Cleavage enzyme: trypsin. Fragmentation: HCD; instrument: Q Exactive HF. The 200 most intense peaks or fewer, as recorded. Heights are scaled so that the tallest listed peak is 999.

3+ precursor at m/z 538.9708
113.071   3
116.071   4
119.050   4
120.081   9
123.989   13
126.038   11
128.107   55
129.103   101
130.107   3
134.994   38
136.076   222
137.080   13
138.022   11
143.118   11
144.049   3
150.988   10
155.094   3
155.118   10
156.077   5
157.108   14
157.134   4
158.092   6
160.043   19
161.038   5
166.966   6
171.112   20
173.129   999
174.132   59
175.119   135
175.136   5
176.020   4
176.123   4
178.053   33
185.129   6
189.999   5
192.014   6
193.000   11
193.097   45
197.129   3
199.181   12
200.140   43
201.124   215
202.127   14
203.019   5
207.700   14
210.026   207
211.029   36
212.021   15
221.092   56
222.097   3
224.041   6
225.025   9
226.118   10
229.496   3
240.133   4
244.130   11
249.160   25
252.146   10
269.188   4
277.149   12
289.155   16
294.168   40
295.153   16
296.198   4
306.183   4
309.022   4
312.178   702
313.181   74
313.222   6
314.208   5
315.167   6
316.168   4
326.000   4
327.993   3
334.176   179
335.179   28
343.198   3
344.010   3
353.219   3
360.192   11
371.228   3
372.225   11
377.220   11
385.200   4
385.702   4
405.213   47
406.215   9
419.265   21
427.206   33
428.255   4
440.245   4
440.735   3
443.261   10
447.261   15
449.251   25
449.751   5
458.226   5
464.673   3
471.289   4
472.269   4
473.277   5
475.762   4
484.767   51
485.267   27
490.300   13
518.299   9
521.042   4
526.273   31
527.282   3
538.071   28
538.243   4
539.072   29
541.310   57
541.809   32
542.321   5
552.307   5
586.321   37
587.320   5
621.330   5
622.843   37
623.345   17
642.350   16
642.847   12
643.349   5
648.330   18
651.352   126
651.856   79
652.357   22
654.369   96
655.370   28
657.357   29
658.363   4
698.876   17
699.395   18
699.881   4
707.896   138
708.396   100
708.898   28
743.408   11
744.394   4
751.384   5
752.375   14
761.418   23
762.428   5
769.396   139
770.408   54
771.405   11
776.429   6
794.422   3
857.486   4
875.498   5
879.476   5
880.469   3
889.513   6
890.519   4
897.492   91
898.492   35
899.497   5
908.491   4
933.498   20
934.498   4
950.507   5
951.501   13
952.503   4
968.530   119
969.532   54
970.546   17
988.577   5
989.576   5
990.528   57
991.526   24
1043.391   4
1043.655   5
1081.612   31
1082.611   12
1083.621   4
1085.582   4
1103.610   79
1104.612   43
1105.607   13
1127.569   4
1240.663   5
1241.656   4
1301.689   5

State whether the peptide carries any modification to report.
The answer is no.

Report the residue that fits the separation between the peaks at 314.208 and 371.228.
The match is glycine (G): gap 57.020, residue mass 57.021.

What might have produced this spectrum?
SILGYLAKDKVDHR
ID confidence: confident

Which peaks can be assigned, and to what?
ion	m/z
imm(Y)	136.08
imm(Y) iso1	137.08
LG-CO internal	143.12
y1-H2O	157.11
LA-CO internal	157.13
y1-NH3	158.09
LG internal	171.11
a2	173.13
a2 iso1	174.13
y1	175.12
a2 iso2	175.14
y1 iso1	176.12
LA internal	185.13
GY-CO internal	193.10
AK internal	200.14
b2	201.12
b2 iso1	202.13
GY internal	221.09
GY internal iso1	222.10
KD internal	244.13
y2-H2O	294.17
y2-NH3	295.15
b3-H2O	296.20
y2	312.18
y2 iso1	313.18
LAK internal	313.22
b3	314.21
AKD internal	315.17
LGY internal	334.18
LGY internal iso1	335.18
DKV internal	343.20
b4-H2O	353.22
b4	371.23
KDK internal	372.23
y6++	385.20
GYLA internal	405.21
GYLA internal iso1	406.22
y3	427.21
y7-H2O++	440.25
y7-NH3++	440.74
AKDK internal	443.26
ILGY internal	447.26
y7++	449.25
y7++ iso1	449.75
DKVD internal	458.23
b9-H2O++	472.27
y8-H2O++	475.76
y8++	484.77
y8++ iso1	485.27
y4	526.27
y9++	541.31
y9++ iso1	541.81
y10++	622.84
y10++ iso1	623.35
y11-H2O++	642.35
y11-H2O++ iso1	642.85
y11-H2O++ iso2	643.35
y11++	651.35
y11++ iso1	651.86
y11++ iso2	652.36
y5	654.37
y5 iso1	655.37
y12++	707.90
y12++ iso1	708.40
y12++ iso2	708.90
y6-H2O	751.38
y6-NH3	752.38
y6	769.40
y7-H2O	879.48
y7	897.49
y7 iso1	898.49
y7 iso2	899.50
y8-NH3	951.50
y8-NH3 iso1	952.50
y8	968.53
y8 iso1	969.53
y9	1081.61
y9 iso1	1082.61
y9 iso2	1083.62
y11	1301.69

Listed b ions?
b2, b3 and b4.

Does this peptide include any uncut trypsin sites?
Yes; the enzyme missed 2, after K8 and K10.

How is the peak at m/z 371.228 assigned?
The ion b4 gives the peak at m/z 371.228; it corresponds to the first 4 residues (SILG), charge 1+.

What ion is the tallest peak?
What appears at m/z 173.129 is a2, namely the first 2 residues (SI), charge 1+, minus CO.